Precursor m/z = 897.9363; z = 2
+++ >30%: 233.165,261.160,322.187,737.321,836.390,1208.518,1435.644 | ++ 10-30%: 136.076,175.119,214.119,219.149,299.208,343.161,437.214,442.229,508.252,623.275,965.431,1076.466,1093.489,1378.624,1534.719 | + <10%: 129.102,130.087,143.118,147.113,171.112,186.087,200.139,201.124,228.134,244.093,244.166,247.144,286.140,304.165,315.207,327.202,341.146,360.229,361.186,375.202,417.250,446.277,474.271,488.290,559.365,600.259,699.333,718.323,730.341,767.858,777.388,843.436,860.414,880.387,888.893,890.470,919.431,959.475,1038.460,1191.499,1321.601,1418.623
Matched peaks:
y1 175.12
y2 322.19
y3 437.21
y4 508.25
y5 623.28
y6 737.32
y7 836.39
y8 965.43
y9 1093.49
y10 1208.52
y11 1321.60
y12 1378.62
y13 1435.64
y13(2+) 718.32
y14 1534.72
y14(2+) 767.86
b2 261.16
b3 360.23
b4 417.25
b5 474.27
b9 959.48
y9-NH3 1076.47
y10-NH3 1191.50
y13-NH3 1418.62
a2 233.17
a5 446.28
int. GL-CO 143.12
int. GL 171.11
int. VN 214.12
int. FV-CO 219.15
int. GGL 228.13
int. DQ 244.09
int. FV 247.14
int. GLD 286.14
int. FVG 304.17
int. VGGL 327.20
int. EVN 343.16
int. FVGG 361.19
ID: IFVGGLDQEVNDADFR - confident
Calculated mass: 1793.8584 Da
Error: -0.2 ppm
Intensity explained: 83%
Cleavages seen: 14 of 15
Source protein: RNA-binding protein, putative (Esi_0208_0011, D7FQT7)
Residues: 177-192
Organism: Ectocarpus siliculosus
Precursor neutral mass: 1793.858 Da
Order not fixed by the main ion series: I1-F2

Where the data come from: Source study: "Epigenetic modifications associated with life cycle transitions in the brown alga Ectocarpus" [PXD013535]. Origin (species): Ectocarpus siliculosus. Sample conditions: strain: Ec32; material: histones from isolated nuclei; extract: acid-extracted histones, SDS-PAGE gel band, protease digest. The peptides result from digestion with trypsin. Run on Q Exactive HF-X, fragmented with HCD.